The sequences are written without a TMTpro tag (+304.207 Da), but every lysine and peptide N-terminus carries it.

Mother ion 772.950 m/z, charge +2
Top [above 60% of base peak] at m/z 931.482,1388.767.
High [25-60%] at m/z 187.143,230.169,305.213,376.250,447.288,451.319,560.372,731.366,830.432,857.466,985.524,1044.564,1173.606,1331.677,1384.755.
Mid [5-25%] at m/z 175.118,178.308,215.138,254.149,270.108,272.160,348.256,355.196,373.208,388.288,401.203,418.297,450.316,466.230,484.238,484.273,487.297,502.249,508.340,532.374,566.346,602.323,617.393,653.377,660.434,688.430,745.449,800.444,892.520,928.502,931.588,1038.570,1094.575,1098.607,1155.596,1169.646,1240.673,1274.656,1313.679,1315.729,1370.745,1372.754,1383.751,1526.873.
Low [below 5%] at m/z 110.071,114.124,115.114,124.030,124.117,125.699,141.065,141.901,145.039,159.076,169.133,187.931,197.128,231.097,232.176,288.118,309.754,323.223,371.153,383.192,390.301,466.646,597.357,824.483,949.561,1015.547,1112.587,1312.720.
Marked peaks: y1 = 451.319 | y2 = 566.346 | y3 = 653.377 | y4 = 800.444 | y5 = 857.466 | y6 = 928.502 | y7 = 985.524 | y8 = 1098.607 | y9 = 1169.646 | b1 = 376.250 | b2 = 447.288 | b3 = 560.372 | b4 = 617.393 | b5 = 688.430 | b6 = 745.449 | b7 = 892.520 | b9 = 1094.575 | a1 = 348.256 | a3 = 532.374 | a5 = 660.434 | whole tag = 305.213
Peptide: AALGAGFSDK
Certainty: 99%
Lower-ranked matches: nothing close
Modifications: only the fixed ones
Molecular formula: C57[13C]14H115N13[15N]4O20
Calculated monoisotopic mass: 1543.8855 Da
Intensity explained: 33%
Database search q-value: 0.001
Protein match: Trifunctional enzyme subunit beta, mitochondrial (Hadhb, Q99JY0)
Termini: one end was not made by the enzyme
Residues whose order the peaks leave open: none

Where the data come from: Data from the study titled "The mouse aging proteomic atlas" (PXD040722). The sample under study is from Mus musculus. Conditions of this sample: strain: C57BL/6J; genotype: wild type; mixed in run: ages 6, 15, 24 and 30 months. The protease used was trypsin. Note that the instrument was Orbitrap Fusion Lumos.